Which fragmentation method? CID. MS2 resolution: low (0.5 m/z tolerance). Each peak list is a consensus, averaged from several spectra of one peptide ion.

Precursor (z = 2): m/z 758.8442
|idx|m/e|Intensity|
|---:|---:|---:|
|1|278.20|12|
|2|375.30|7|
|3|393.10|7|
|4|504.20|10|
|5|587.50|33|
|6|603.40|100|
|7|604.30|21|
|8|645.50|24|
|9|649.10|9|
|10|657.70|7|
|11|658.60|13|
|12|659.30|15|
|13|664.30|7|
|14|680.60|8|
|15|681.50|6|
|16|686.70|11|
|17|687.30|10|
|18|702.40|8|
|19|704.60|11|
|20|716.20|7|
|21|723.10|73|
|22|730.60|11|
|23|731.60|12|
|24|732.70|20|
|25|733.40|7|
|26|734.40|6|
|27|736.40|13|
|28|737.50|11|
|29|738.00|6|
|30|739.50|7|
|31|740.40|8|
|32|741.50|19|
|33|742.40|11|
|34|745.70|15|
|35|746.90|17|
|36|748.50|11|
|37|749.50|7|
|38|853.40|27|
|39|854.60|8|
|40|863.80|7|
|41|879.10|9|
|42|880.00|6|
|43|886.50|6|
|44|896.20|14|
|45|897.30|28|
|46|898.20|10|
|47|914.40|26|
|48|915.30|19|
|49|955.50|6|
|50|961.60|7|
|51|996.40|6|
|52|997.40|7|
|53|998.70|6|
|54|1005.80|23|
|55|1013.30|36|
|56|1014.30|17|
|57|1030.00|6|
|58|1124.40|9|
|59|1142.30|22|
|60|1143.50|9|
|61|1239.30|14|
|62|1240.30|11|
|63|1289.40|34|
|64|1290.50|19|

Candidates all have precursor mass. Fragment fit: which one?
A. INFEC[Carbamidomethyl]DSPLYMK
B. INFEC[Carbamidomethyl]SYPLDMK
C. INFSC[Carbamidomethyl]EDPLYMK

Option B. b and y ions matched in the spectrum: 12 for A, 15 for B and 7 for C.

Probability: 99%
Annotated peaks: y2 = 278.20, y3 = 393.10, y5 = 603.40, y7 = 853.40, y8 = 1013.30, y9 = 1142.30, y10 = 1289.40, y10^2 = 645.50, y11^2 = 702.40, b4 = 504.20, b5 = 664.30, b7 = 914.40, b9 = 1124.40, b10 = 1239.30, y8-NH3 = 996.40, b6-H2O = 733.40, b7-H2O = 896.20, b7-NH3 = 897.30, y5 isotope = 604.30, y7 isotope = 854.60, b7-NH3 isotope = 898.20, b7 isotope = 915.30, y8 isotope = 1014.30, y9 isotope = 1143.50, b10 isotope = 1240.30, y10 isotope = 1290.50